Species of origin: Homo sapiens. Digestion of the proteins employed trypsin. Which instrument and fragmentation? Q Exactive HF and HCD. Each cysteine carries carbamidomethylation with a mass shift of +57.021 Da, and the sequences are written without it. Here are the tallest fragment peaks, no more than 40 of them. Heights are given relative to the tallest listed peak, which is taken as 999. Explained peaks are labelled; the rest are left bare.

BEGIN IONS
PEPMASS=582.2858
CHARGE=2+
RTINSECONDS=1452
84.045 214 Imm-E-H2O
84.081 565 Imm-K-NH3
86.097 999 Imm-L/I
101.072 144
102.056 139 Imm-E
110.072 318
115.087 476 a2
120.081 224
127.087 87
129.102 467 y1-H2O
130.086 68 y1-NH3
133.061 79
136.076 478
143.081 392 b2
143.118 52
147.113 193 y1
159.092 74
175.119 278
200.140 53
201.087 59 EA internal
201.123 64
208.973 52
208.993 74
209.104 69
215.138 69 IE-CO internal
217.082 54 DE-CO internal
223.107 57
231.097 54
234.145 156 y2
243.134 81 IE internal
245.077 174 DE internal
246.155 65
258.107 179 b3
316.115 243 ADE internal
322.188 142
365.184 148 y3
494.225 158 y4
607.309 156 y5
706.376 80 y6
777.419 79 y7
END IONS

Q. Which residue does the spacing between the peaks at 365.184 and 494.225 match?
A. The two peaks differ by 129.041; this matches glutamate (E), residue mass 129.043.

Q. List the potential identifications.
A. AADEAVIEMSK
P(correct): 99%

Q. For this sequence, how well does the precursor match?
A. The m/z calculates to 582.2843, so the error is +2.6 ppm.

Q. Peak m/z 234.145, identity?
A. The signal at m/z 234.145 corresponds to y2, namely the last 2 residues (SK), charge 1+.

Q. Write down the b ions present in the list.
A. b2 and b3.

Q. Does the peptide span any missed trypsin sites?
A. Missed sites: 0.